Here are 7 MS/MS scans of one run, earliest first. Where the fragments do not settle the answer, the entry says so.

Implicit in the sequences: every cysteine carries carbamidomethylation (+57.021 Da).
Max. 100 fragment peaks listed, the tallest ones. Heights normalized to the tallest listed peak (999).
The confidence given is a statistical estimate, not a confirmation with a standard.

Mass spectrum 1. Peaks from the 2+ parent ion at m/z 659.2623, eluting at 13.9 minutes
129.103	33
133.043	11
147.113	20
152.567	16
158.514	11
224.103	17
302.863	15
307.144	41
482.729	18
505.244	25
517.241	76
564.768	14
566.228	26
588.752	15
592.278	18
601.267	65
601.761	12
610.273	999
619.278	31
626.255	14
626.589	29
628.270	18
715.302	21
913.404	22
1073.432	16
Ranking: {"ADS[Phospho]RSESPTCK": "highly likely, 85%", "ADSRS[Phospho]ESPTCK": "less likely, 10%"}
The peaks do not settle the modification site.
Bonds covered: 6 of 10; From protein: FXYD domain-containing ion transport regulator 7 (FXYD7, P58549); Protein's organism: Homo sapiens
What each peak is (best match):
y1: 147.113
y2: 307.144
y4: 505.244
y5: 592.278
y8^2: 482.729
y9^2: 566.228
y1-H2O: 129.103
y9-H3PO4^2: 517.241
b6-H3PO4: 628.270
b7-H3PO4: 715.302
b9-H3PO4: 913.404
b10-H3PO4: 1073.432
parent-H3PO4^2: 610.273
immonium C(cam): 133.043

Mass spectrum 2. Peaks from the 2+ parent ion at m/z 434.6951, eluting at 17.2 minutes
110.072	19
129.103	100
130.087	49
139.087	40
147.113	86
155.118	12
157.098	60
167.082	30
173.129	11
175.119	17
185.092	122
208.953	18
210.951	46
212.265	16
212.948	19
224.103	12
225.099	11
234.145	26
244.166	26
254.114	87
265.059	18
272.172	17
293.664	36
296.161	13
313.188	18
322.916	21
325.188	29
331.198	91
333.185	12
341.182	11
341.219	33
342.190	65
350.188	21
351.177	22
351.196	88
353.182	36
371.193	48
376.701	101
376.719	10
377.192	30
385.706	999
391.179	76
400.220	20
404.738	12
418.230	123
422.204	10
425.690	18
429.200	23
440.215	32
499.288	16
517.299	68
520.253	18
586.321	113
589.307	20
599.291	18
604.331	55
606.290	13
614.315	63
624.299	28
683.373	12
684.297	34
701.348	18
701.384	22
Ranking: {"SPS[Phospho]VSPSK": "more likely than not, 65%", "S[Phospho]PSVSPSK": "less likely, 30%"}
The peaks do not settle the modification site.
From protein: Syndetin (VPS50, Q96JG6); Protein's organism: Homo sapiens
What each peak is (best match):
y1: 147.113
y2: 234.145
y3: 331.198
y4: 418.230
y5: 517.299
y6: 684.297
y7^2: 391.179
b2: 185.092
y1-H2O: 129.103
y1-NH3: 130.087
y3-H2O: 313.188
y4-H2O: 400.220
y5-H2O: 499.288
y6-H3PO4: 586.321
y6-H3PO4^2: 293.664
y7-H3PO4: 683.373
y7-H3PO4^2: 342.190
b2-H2O: 167.082
b3-H3PO4: 254.114
b4-H3PO4: 353.182
b5-H3PO4: 440.215
b7-H3PO4: 624.299
a2: 157.098
parent-H3PO4^2: 385.706
parent-H2O^2: 425.690
int. PS[Phospho]: 265.059
int. VSPS: 371.193

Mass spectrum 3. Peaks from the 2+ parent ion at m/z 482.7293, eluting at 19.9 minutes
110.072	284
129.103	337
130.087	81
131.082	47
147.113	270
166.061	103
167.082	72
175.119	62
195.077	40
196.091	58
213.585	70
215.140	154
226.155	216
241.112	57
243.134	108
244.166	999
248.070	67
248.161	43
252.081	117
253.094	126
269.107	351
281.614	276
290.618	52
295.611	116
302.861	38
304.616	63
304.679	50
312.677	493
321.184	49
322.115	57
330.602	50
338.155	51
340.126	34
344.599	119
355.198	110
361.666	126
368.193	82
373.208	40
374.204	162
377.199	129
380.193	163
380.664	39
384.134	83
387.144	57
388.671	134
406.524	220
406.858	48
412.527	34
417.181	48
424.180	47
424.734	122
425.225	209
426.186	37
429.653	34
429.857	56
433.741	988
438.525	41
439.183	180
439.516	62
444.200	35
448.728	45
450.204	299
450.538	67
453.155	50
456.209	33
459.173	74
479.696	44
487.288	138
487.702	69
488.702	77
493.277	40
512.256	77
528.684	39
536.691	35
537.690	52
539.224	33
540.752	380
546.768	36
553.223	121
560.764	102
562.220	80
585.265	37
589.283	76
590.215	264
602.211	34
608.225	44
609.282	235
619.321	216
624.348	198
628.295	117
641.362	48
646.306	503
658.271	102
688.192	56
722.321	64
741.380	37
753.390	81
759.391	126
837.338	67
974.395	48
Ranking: {"IEHLGS[Phospho]TK": "highly likely, 95%"}
Bonds covered: 6 of 7; From protein: Tensin-2 (TNS2, Q63HR2); Protein's organism: Homo sapiens
What each peak is:
y1: 147.113
y2: 248.161
y5: 585.265
y6: 722.321
y6^2: 361.666
y7^2: 426.186
b2: 243.134
b3: 380.193
b4: 493.277
y1-H2O: 129.103
y1-NH3: 130.087
y4-H3PO4: 374.204
y5-H3PO4: 487.288
y6-H3PO4: 624.348
y6-H3PO4^2: 312.677
y7-H3PO4: 753.390
y7-H3PO4^2: 377.199
y7-H2O^2: 417.181
b6-H3PO4: 619.321
a2: 215.140
parent-H3PO4^2: 433.741
immonium H: 110.072

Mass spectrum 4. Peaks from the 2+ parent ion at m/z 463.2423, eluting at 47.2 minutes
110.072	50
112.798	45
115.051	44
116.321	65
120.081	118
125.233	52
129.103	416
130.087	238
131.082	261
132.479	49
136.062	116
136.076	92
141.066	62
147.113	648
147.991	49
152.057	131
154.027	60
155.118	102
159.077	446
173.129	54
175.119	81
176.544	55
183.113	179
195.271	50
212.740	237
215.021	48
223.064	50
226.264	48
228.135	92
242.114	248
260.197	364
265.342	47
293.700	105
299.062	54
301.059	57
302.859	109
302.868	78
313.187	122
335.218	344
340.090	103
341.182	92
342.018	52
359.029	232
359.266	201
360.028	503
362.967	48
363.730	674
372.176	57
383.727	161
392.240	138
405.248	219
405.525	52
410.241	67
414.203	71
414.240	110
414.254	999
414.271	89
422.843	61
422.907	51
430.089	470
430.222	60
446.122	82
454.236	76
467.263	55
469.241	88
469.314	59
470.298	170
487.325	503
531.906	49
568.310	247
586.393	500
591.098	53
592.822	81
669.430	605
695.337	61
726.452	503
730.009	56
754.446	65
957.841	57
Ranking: {"TGT[Phospho]VQVLK": "almost certain, 99%"}
Bonds covered: 6 of 7; From protein: Microtubule-actin cross-linking factor 1, isoforms 6/7 (MACF1, O94854); Protein's organism: Homo sapiens
What each peak is:
y1: 147.113
y2: 260.197
y3: 359.266
y4: 487.325
y5: 586.393
y5^2: 293.700
b2: 159.077
b3: 340.090
y1-H2O: 129.103
y1-NH3: 130.087
y4-H2O: 469.314
y4-NH3: 470.298
y6-H3PO4: 669.430
y6-H3PO4^2: 335.218
y7-H3PO4: 726.452
y7-H3PO4^2: 363.730
b2-H2O: 141.066
b3-H3PO4: 242.114
b4-H3PO4: 341.182
b5-H3PO4: 469.241
b6-H3PO4: 568.310
a2: 131.082
parent-H3PO4^2: 414.254
parent-H2O^2: 454.236
int. VQ: 228.135

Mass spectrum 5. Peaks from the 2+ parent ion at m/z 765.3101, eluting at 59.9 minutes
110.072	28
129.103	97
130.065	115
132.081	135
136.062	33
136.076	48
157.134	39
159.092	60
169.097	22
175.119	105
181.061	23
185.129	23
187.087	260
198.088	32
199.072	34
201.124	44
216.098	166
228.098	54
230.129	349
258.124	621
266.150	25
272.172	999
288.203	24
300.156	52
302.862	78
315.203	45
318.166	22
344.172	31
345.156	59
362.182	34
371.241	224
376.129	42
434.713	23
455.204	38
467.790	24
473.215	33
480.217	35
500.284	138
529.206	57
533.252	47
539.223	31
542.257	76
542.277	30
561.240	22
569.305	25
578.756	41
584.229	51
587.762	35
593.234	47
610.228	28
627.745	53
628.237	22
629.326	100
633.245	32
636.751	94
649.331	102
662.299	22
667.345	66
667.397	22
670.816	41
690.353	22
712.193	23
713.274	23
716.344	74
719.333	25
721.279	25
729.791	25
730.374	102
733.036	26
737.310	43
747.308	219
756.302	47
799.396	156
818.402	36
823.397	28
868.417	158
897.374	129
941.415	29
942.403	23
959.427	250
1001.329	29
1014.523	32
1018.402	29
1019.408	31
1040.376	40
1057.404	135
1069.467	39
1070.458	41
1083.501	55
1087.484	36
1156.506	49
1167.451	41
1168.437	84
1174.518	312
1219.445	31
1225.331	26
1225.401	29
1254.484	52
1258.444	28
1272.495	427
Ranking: {"AWSQCS[Phospho]TEEVPR": "almost certain, 98%"}
Bonds covered: 11 of 11; From protein: Sorbin and SH3 domain-containing protein 2 (SORBS2, O94875); Protein's organism: Homo sapiens
What each peak is:
y1: 175.119
y2: 272.172
y3: 371.241
y4: 500.284
y5: 629.326
y6: 730.374
y7: 897.374
y8: 1057.404
y8^2: 529.206
y9^2: 593.234
y10: 1272.495
y10^2: 636.751
y11^2: 729.791
b2: 258.124
b3: 345.156
b4: 473.215
b5: 633.245
b10: 1258.444
y7-H3PO4: 799.396
y8-H3PO4: 959.427
y8-NH3: 1040.376
y8-H3PO4^2: 480.217
y9-H3PO4: 1087.484
y9-H2O: 1167.451
y9-NH3: 1168.437
y9-H2O^2: 584.229
y10-H3PO4: 1174.518
y10-H2O: 1254.484
y10-H3PO4^2: 587.762
y10-H2O^2: 627.745
y10-NH3^2: 628.237
y11-NH3^2: 721.279
b4-H2O: 455.204
a2: 230.129
parent-H2O^2: 756.302
int. SQ-H2O: 198.088
int. SQ: 216.098
int. SQC: 376.129
immonium W: 159.092

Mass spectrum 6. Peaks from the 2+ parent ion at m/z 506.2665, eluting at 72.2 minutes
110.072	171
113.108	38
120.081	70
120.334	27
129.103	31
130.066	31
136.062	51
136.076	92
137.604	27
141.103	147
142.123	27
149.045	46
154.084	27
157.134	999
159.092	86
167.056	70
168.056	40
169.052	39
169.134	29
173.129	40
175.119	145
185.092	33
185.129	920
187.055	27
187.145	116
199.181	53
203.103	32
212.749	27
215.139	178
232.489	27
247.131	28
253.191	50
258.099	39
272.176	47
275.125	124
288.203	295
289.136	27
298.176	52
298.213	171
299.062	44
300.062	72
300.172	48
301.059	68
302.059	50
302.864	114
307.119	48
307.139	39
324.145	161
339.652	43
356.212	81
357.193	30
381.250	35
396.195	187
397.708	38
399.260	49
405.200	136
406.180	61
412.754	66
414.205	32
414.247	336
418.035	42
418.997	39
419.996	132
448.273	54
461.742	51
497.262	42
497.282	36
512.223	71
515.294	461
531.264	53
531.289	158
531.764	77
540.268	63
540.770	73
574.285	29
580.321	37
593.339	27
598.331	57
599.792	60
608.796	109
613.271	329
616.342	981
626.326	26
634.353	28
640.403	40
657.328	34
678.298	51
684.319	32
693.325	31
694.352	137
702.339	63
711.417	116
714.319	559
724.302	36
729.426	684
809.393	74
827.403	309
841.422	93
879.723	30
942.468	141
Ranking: {"ALLTTGS[Phospho]LR": "almost certain, 99%"}
Bonds covered: 6 of 8; From protein: Synaptojanin-1 (SYNJ1, O43426); Protein's organism: Homo sapiens
What each peak is:
y1: 175.119
y2: 288.203
y4: 512.223
y5: 613.271
y5^2: 307.139
y6: 714.319
y7: 827.403
y7^2: 414.205
b2: 185.129
b3: 298.213
b4: 399.260
y4-H3PO4: 414.247
y5-H3PO4: 515.294
y6-H3PO4: 616.342
y7-H3PO4: 729.426
y7-H2O: 809.393
y7-H2O^2: 405.200
y8-H2O^2: 461.742
b4-H2O: 381.250
a2: 157.134
parent-H2O^2: 497.262
int. TT-H2O: 185.092
int. LT-CO: 187.145
int. TT: 203.103
int. LT: 215.139

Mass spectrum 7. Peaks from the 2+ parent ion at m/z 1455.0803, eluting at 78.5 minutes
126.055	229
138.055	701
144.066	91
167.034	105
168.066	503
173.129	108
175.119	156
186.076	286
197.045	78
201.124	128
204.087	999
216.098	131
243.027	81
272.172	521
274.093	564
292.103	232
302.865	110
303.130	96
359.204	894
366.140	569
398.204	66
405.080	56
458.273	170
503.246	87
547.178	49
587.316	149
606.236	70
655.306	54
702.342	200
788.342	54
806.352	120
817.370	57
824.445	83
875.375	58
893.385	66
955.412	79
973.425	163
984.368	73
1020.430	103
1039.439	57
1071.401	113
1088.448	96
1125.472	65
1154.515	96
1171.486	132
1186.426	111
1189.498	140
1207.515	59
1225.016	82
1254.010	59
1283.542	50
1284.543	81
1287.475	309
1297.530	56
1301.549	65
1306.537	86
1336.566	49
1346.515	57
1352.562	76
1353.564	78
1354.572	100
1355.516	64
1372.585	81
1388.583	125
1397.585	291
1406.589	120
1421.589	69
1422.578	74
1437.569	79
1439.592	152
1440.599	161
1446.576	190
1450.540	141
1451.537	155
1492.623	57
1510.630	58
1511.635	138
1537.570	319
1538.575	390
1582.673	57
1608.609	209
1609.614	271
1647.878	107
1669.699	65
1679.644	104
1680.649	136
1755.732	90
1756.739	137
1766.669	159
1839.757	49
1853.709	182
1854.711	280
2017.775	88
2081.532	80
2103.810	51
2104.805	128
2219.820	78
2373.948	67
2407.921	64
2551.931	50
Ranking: {"SISQSSTDSYSSAASYTDSS[Phospho]DDEVSPR": "highly likely, 90%", "SISQSSTDSYSSAASYTDS[Phospho]SDDEVSPR": "less likely, 10%"}
The peaks do not settle the modification site.
Bonds covered: 21 of 26; From protein: S-adenosylhomocysteine hydrolase-like protein 1 (AHCYL1, O43865); Protein's organism: Homo sapiens
What each peak is (best match):
y1: 175.119
y2: 272.172
y3: 359.204
y4: 458.273
y5: 587.316
y6: 702.342
y7: 817.370
y8: 984.368
y9: 1071.401
y10: 1186.426
y11: 1287.475
y12: 1450.540
y13: 1537.570
y14: 1608.609
y15: 1679.644
y16: 1766.669
y17: 1853.709
y19: 2103.810
b2: 201.124
b5: 503.246
b8: 806.352
b9: 893.385
b13: 1301.549
b14: 1372.585
y9-H3PO4: 973.425
y10-H3PO4: 1088.448
y11-H3PO4: 1189.498
y12-H3PO4: 1352.562
y13-H3PO4: 1439.592
y14-H3PO4: 1510.630
y17-H3PO4: 1755.732
y25-NH3^2: 1346.515
b4-H2O: 398.204
b8-H2O: 788.342
b9-H2O: 875.375
b11-H2O: 1125.472
b13-H2O: 1283.542
b14-H2O: 1354.572
a2: 173.129
parent-NH3^2: 1446.576
int. SQS: 303.130
y12-H3PO4 isotope: 1353.564
y13-H3PO4 isotope: 1440.599
y12 isotope: 1451.537
y13 isotope: 1538.575
y14 isotope: 1609.614
y15 isotope: 1680.649
y17-H3PO4 isotope: 1756.739
y17 isotope: 1854.711

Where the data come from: The sample was sourced from Homo sapiens. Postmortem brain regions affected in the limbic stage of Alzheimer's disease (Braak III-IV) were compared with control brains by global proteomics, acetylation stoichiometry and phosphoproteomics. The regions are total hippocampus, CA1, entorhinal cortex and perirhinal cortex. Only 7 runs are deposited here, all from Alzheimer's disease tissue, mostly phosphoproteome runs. Digestion protease: trypsin. How were the spectra acquired? On Q Exactive HF, using HCD.